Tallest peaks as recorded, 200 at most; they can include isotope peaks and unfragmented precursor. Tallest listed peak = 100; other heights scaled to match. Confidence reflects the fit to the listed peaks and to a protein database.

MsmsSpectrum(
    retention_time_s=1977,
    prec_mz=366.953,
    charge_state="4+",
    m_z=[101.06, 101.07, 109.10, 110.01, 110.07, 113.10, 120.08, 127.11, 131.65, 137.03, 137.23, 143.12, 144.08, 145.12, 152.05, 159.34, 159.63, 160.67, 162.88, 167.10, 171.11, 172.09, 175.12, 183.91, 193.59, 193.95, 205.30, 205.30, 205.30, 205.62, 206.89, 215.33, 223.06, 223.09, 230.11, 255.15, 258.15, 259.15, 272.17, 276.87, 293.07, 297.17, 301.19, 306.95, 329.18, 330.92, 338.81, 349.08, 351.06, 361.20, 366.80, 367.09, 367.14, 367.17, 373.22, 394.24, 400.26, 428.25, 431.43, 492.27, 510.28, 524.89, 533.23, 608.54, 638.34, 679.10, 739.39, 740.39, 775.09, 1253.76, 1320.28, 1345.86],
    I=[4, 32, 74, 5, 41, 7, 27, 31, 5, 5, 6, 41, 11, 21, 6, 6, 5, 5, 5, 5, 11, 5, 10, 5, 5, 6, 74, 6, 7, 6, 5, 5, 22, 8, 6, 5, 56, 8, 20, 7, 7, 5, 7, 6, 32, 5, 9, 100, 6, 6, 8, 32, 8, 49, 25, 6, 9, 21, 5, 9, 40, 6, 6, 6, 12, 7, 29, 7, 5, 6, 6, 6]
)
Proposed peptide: SGLAVQAVTQHTPR [good]
Modified residues: none
Calculated monoisotopic mass: 1463.7845 Da
Protein match: Structure-specific endonuclease subunit SLX4 (SLX4, Q8IY92)
Protein's organism: Homo sapiens
Precursor neutral mass: 1463.783 Da
Order not fixed by the main ion series: S1-L3, Q6-V8
Peak labels: 101.07: Imm-Q, 110.07: Imm-H, 175.12: y(1)+, 255.15: y(2)-NH3+, 258.15: b(3)+, 259.15: b(3)+ 13C, 272.17: y(2)+, 301.19: a(4)+, 329.18: b(4)+, 367.17: internal-TQH, 373.22: y(3)+, 400.26: a(5)+, 428.25: b(5)+, 492.27: y(4)-H2O+, 510.28: y(4)+, 638.34: y(5)+, 739.39: y(6)+, 740.39: y(6)+ 13C

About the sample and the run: The sample under study is from Homo sapiens. Sample conditions: strain: U2OS; material: cells; method: Q Exactive HF; fraction: F3. Protease for the digest: trypsin. Ion dissociation was performed by HCD.